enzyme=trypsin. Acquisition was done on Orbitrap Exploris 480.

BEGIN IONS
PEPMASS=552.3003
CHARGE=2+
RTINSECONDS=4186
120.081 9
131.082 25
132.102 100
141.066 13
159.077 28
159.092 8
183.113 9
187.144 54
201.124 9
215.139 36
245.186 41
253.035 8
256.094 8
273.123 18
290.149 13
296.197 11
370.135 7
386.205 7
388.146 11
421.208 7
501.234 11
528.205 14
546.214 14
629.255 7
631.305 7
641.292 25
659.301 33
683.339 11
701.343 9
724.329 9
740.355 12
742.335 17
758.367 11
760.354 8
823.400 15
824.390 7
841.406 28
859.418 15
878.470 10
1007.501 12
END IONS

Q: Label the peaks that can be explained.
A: y1 at 132.102 | y2 at 245.186 | b2 at 159.077 | b6 at 546.214 | b7 at 659.301 | b8 at 758.367 | b9 at 859.418 | b2-H2O at 141.066 | b3-H2O at 256.094 | b6-H2O at 528.205 | b7-H2O at 641.292 | b8-H2O at 740.355 | b9-H2O at 841.406 | a2 at 131.082 | a7 at 631.305 | int(VT-H2O) at 183.113 | int(TI-CO) at 187.144 | int(VT) at 201.124 | int(TI) at 215.139 | int(GSQI) at 386.205 | int(DGSQ) at 388.146

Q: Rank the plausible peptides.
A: GTDGSQIVTIL
ID confidence: 0.99